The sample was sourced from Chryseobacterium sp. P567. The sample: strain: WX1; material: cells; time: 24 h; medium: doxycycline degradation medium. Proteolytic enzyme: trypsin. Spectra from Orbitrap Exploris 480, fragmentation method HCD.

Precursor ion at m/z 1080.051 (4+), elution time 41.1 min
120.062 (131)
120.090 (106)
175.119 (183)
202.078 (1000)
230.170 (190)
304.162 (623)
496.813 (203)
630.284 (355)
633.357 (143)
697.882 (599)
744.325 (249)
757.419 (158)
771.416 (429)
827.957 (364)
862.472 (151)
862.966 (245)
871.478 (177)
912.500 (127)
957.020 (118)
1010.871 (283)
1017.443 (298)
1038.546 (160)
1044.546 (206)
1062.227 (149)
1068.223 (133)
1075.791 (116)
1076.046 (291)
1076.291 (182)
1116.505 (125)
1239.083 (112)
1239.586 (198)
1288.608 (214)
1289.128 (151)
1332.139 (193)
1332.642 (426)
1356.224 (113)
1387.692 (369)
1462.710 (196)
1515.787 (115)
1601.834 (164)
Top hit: (tmt)-YK(tmt)IEGSEEFLSVATTRPETIFGDTAVC(cam)INPNDER (90%)
Modifications: a TMT 6/10/11-plex tag on the N-terminus, a TMT 6/10/11-plex tag on K2 and carbamidomethylation on C27
Theoretical neutral mass: 4316.1677 Da
Matched intensity: 63%
Stretches of unproven order: Y1-E4, G5-E7, A13-R16, P17-A25, C27-I28, P30-D32
Labelled peaks:
175.119,y_1
304.162,y_2
630.284,y_5
744.325,y_6
1017.443,y_8
1116.505,y_9
1239.083,y_22(2+)
1332.139,y_24(2+)
496.813,b_4(2+)
633.357,b_7(2+)
697.882,b_8(2+)
771.416,b_9(2+)
827.957,b_10(2+)
871.478,b_11(2+)
757.419,b_16(3+)
862.472,b_11-H2O(2+)
862.966,b_11-NH3(2+)
912.500,b_12-NH3(2+)
1075.791,p-NH3(4+)
230.170,tag ion
1076.046,p-NH3(4+) 13C
1076.291,p-NH3(4+) 13C2
1239.586,y_22(2+) 13C
1332.642,y_24(2+) 13C